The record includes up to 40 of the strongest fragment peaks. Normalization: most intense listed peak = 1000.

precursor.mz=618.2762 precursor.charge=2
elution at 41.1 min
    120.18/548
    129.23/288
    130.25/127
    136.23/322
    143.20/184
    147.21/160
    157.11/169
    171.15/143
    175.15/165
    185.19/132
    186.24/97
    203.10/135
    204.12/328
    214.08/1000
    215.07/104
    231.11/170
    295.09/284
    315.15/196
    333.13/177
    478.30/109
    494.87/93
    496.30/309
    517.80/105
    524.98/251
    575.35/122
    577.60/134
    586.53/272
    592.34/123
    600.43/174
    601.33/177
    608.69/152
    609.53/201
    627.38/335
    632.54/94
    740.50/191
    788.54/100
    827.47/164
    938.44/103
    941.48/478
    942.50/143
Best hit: FM[Oxidation]NSIMYEGK [0.99]
Mods: oxidation on M2
Calculated monoisotopic mass: 1234.5362 Da
Precursor mass error: +1.3 ppm
Intensity explained: 42%
Cleavages seen: 7 of 9
Species: Methylorubrum extorquens
Order not fixed by the main ion series: F1-M2, M6-Y7
Peaks accounted for:
129.23: y1-H2O+
136.23: immonium Y
147.21: y1+
204.12: y2+
295.09: b2+
333.13: y3+
478.30: b4-H2O+ or y4-H2O+
496.30: y4+ or b4+
592.34: b5-NH3+
609.53: precursor-H2O++
627.38: y5+
740.50: y6+
827.47: y7+
941.48: y8+
942.50: y8+ isotope

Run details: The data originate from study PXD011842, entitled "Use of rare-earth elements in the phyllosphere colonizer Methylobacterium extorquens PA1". Derived from Methylorubrum extorquens PA1. Conditions of this sample: strain: PA1; material: bacterial cells. Protein cleavage by trypsin. Fragment spectra were generated by HCD and measured on Orbitrap Fusion. Fragments were measured at unit resolution, so match them within 0.5 m/z.